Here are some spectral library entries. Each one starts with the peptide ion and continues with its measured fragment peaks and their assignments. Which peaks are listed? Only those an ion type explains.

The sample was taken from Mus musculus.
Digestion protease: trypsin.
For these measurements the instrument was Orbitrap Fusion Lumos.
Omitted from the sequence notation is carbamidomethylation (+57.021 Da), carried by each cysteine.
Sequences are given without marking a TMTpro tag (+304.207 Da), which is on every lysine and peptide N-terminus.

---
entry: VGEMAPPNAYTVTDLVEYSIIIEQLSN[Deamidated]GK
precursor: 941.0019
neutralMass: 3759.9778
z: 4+
mz: [136.075, 173.128, 201.123, 212.102, 227.175, 229.118, 283.139, 305.214, 309.155, 330.165, 371.192, 376.287, 380.192, 404.282, 429.234, 451.319, 461.304, 508.341, 543.255, 562.352, 590.346, 623.368, 644.304, 692.389, 693.392, 710.399, 721.386, 764.428, 774.411, 792.423, 823.483, 889.475, 934.515, 951.541, 1062.571, 1080.583, 1100.571, 1171.606, 1193.667, 1306.750, 1334.671, 1417.704, 1435.719, 1516.776, 1732.850]
intensity: [0.05, 0.02, 0.04, 0.02, 0.02, 0.03, 0.02, 0.03, 0.13, 0.03, 0.03, 0.02, 0.13, 0.07, 0.02, 0.09, 0.02, 0.26, 0.04, 0.02, 0.19, 0.19, 0.04, 0.04, 0.04, 0.32, 0.34, 0.06, 0.03, 1.00, 0.09, 0.03, 0.03, 0.04, 0.02, 0.06, 0.06, 0.36, 0.06, 0.03, 0.05, 0.04, 0.04, 0.04, 0.03]
ion: ["immonium Y", "int TV-CO", "int TV", "int PN", "int II", "int DL", "int PNA", "cleaved tag", "int PPN", "int TDL", "int IEQ", "a1", "int APPN", "b1", "int VTDL", "y1", "b2", "y2", "int PPNAY", "a3", "b3", "y3", "int PPNAYT", "y4-H2O", "a4", "y4", "b4", "a5", "b5-H2O", "b5", "y5", "b6", "y6-NH3", "y6", "y7-H2O", "y7", "b8", "b9", "y8", "y9", "b10", "b11-H2O", "b11", "b12-H2O", "b14-H2O"]
ID confidence: 99%

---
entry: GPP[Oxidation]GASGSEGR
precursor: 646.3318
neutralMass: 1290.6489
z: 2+
mz: [112.087, 158.092, 175.119, 215.114, 232.140, 268.128, 305.214, 334.241, 339.165, 362.236, 417.191, 426.197, 465.717, 505.236, 592.268, 629.357, 637.326, 663.305, 672.400, 700.394, 720.326, 787.426, 816.347, 833.374, 844.447, 912.415, 913.399, 930.426, 931.479, 1060.515, 1291.655]
intensity: [0.02, 0.04, 0.09, 0.03, 0.17, 0.02, 0.05, 0.02, 0.03, 0.17, 0.02, 0.02, 0.03, 0.03, 0.03, 0.05, 0.04, 0.02, 0.02, 0.05, 0.03, 0.03, 0.02, 0.09, 0.02, 0.03, 0.10, 0.19, 0.02, 0.03, 1.00]
ion: ["immonium R-NH3", "y1-NH3", "y1", "y2-NH3", "y2", "int PP[Oxidation]G", "cleaved tag", "a1", "int PP[Oxidation]GA", "b1", "y9++", "int PP[Oxidation]GAS", "y10++", "y5", "y6", "b4", "p-H2O++", "y7", "a5", "b5", "y8", "b6", "y9-NH3", "y9", "b7", "y10-H2O", "y10-NH3", "y10", "b8", "b9", "p"]
ID confidence: 90%

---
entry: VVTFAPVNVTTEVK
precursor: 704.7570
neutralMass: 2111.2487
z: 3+
mz: [120.080, 141.102, 169.097, 169.133, 183.112, 185.092, 186.123, 197.128, 201.123, 203.102, 214.118, 231.097, 297.155, 305.214, 311.171, 315.166, 376.287, 382.208, 404.282, 410.239, 451.319, 503.351, 550.388, 586.388, 604.398, 661.420, 679.430, 723.471, 733.456, 751.466, 780.477, 794.508, 804.493, 822.503, 881.525, 919.554, 980.592, 1018.623, 1094.635, 1132.665, 1231.735]
intensity: [0.11, 0.01, 0.02, 0.11, 0.02, 0.04, 0.05, 0.09, 0.02, 0.02, 0.05, 0.02, 0.02, 0.06, 0.30, 0.02, 0.04, 0.02, 0.17, 0.05, 0.41, 0.15, 0.30, 0.12, 0.23, 0.02, 0.11, 0.07, 0.18, 0.39, 0.16, 0.05, 0.01, 1.00, 0.16, 0.02, 0.02, 0.07, 0.02, 0.06, 0.08]
ion: ["immonium F", "int AP-CO", "int AP", "int PV-CO", "int VT-H2O", "int TT-H2O", "int VN-CO", "int PV", "int VT", "int TT", "int VN", "int TE", "int NVT-H2O", "cleaved tag", "int PVN", "int NVT", "a1", "int APVN", "b1", "int PVNV", "y1", "b2", "y2", "b3-H2O", "b3", "y3-H2O", "y3", "a4", "b4-H2O", "b4", "y4", "a5", "b5-H2O", "b5", "y5", "b6", "y6", "b7", "y7", "b8", "b9"]
ID confidence: 99%